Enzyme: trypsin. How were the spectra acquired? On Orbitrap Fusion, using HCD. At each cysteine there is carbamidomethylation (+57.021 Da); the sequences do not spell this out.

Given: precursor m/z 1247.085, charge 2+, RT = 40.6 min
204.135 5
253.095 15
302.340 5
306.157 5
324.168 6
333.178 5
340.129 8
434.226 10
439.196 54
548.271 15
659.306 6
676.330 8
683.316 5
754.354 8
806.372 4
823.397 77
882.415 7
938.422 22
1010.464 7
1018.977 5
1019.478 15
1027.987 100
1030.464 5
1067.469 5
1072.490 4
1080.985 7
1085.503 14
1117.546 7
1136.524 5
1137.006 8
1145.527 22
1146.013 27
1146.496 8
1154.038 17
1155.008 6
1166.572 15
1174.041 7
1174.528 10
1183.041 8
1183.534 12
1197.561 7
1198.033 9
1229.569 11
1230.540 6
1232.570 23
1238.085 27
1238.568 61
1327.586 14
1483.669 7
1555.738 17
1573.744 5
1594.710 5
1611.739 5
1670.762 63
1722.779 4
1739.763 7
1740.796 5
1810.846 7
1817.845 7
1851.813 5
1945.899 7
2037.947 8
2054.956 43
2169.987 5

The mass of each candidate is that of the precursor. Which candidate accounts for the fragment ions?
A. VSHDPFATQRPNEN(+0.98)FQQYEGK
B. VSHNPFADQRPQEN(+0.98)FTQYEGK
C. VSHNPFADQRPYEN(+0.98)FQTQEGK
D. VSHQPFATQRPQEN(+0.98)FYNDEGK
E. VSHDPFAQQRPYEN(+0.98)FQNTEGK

E
Matched b and y ions stand at 17 for A, 11 for B, 11 for C, 10 for D and 35 for E.

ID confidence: 99%
Peak annotations: y2 (204.135), y3 (333.178), y4 (434.226), y5 (548.271), y6 (676.330), y7 (823.397), y8 (938.422), y9 (1067.469), y10 (1230.540), y11 (1327.586), y12 (1483.669), y13 (1611.739), y13 2+ (806.372), y15 (1810.846), y17 (2054.956), y17 2+ (1027.987), y18 (2169.987), y18 2+ (1085.503), y19 2+ (1154.038), y20 2+ (1197.561), b3 (324.168), b4 (439.196), b6 (683.316), b7 (754.354), b8 (882.415), b9 (1010.464), b10 (1166.572), b13 (1555.738), b14 (1670.762), b15 (1817.845), b16 (1945.899), b17 2+ (1030.464), b18 2+ (1080.985), b19 2+ (1145.527), b20 2+ (1174.041), y6-NH3 (659.306), y13-NH3 (1594.710), y14-NH3 (1722.779), y17-NH3 (2037.947), y17-H2O 2+ (1018.977), y17-NH3 2+ (1019.478), b3-H2O (306.157), b18-NH3 2+ (1072.490), b19-H2O 2+ (1136.524), b19-NH3 2+ (1137.006), precursor-H2O 2+ (1238.085), precursor-NH3 2+ (1238.568), int HD (253.095), int SHD (340.129)